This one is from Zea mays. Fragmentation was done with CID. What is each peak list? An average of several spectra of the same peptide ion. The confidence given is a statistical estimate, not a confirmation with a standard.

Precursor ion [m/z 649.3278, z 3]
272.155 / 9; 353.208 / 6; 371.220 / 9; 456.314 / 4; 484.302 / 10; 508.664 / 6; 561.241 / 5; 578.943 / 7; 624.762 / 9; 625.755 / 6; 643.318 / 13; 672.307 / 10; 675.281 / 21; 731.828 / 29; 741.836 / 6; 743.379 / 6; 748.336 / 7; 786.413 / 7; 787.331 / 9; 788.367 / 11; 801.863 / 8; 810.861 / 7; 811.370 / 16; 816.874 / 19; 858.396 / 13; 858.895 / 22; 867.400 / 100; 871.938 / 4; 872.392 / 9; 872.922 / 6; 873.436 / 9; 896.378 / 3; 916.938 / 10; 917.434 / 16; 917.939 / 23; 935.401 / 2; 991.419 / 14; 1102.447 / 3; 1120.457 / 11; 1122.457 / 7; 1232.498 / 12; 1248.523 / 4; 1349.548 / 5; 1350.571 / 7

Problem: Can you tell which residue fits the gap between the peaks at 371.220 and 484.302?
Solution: The difference is 113.082, which corresponds to leucine or isoleucine (L/I), residue mass 113.084.

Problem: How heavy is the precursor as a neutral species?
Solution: (m/z − 1.00728) × 3 = 1944.962 Da.

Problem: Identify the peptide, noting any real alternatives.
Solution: LVTGLLTQEGFDDKHC[+57.0215]L
Reliability: very high
Competing matches: nothing close

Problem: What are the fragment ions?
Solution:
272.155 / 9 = internal TGL; 353.208 / 6 = b4-H2O; 371.220 / 9 = b4; 456.314 / 4 = a5; 484.302 / 10 = b5; 508.664 / 6 = ?; 561.241 / 5 = ?; 578.943 / 7 = ?; 624.762 / 9 = y10²⁺; 625.755 / 6 = ?; 643.318 / 13 = p-H2O³⁺; 672.307 / 10 = y5; 675.281 / 21 = y11²⁺; 731.828 / 29 = y12²⁺; 741.836 / 6 = ?; 743.379 / 6 = ?; 748.336 / 7 = ?; 786.413 / 7 = ?; 787.331 / 9 = y6; 788.367 / 11 = y13²⁺; 801.863 / 8 = ?; 810.861 / 7 = ?; 811.370 / 16 = ?; 816.874 / 19 = y14²⁺; 858.396 / 13 = y15-H2O²⁺; 858.895 / 22 = y15-NH3²⁺; 867.400 / 100 = y15²⁺; 871.938 / 4 = ?; 872.392 / 9 = ?; 872.922 / 6 = ?; 873.436 / 9 = ?; 896.378 / 3 = ?; 916.938 / 10 = y16²⁺; 917.434 / 16 = y16²⁺ M+1; 917.939 / 23 = y16²⁺ M+2; 935.401 / 2 = ?; 991.419 / 14 = y8; 1102.447 / 3 = y9-H2O; 1120.457 / 11 = y9; 1122.457 / 7 = ?; 1232.498 / 12 = ?; 1248.523 / 4 = y10; 1349.548 / 5 = y11; 1350.571 / 7 = y11 M+1

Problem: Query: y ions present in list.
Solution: y5, y6, y8, y9, y10, y11, y12, y13, y14, y15 and y16.

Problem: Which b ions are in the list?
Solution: b4 and b5.

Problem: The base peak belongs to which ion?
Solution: That's y15²⁺ at m/z 867.400, in other words the last 15 residues (TGLLTQEGFDDKHCL), charge 2+.